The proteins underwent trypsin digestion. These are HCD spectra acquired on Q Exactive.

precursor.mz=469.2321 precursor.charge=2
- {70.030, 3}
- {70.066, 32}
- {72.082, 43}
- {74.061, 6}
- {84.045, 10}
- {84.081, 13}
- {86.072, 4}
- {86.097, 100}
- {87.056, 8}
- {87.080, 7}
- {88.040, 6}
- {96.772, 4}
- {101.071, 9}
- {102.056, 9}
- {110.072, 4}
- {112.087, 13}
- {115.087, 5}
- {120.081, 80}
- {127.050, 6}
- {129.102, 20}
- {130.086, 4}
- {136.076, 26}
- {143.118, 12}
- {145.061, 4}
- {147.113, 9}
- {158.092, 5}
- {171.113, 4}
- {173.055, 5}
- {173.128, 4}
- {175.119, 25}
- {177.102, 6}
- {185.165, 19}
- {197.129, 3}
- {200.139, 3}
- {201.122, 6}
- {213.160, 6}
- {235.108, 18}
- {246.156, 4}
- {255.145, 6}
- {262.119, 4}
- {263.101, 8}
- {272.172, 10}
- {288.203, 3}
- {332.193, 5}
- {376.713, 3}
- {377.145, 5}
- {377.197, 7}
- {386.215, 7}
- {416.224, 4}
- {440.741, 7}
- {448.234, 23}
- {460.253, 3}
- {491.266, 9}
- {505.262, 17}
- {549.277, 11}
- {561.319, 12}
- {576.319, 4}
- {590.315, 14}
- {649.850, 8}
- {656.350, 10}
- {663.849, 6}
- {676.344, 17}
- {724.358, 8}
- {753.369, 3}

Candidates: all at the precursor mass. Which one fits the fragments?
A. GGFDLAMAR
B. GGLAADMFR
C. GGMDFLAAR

GGFDLAMAR, choice A.

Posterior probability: 99%
Annotation: 175.119 (y1) | 246.156 (y2) | 377.197 (y3) | 448.234 (y4) | 561.319 (y5) | 676.344 (y6) | 262.119 (b3) | 377.145 (b4) | 158.092 (y1-NH3) | 87.056 (a2) | 86.097 (imm(L/I)) | 88.040 (imm(D)) | 112.087 (imm(R-NH3)) | 120.081 (imm(F))